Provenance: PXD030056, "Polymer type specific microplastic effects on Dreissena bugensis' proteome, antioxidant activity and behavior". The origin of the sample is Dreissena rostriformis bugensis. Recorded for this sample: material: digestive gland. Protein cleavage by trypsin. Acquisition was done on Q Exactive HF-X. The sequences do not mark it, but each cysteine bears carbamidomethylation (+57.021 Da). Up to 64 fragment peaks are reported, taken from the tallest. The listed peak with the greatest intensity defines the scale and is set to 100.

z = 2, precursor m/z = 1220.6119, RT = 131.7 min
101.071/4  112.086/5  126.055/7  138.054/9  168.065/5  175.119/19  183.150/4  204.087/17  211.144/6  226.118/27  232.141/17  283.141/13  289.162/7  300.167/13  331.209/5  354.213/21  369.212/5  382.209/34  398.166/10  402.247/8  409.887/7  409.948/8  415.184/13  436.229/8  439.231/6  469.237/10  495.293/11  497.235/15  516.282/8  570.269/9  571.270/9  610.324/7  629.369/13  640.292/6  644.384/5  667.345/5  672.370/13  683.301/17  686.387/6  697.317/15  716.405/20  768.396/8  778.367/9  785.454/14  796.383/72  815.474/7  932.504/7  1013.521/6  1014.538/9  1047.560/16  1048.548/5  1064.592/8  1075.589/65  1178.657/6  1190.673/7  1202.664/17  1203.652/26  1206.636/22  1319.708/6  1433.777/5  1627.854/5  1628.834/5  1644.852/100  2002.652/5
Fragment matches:
y15 1644.852
b8 796.383
y10 1075.589
int PQGV 382.209
int PQ 226.118
y11 1206.636
y7 716.405
y1 175.119
y2 232.141
b7 697.317
b4 415.184
y6 629.369
int PQG 283.141
int DPQG 398.166
b8-H2O 778.367
int PNNLM 570.269
y4 402.247
y8 815.474
y19++ 1013.521
int PNNL 439.231
y12 1319.708
b6 640.292
immonium R-NH3 112.086
y13 1433.777
y3 331.209
immonium Q 101.071
Best candidate: IGEDPQGVPNNLMPYVSQVAVGR
Match probability: 99%
PTMs: none; Calculated mass: 2439.2216 Da; Error: -5.1 ppm; Share of listed intensity explained: 59%; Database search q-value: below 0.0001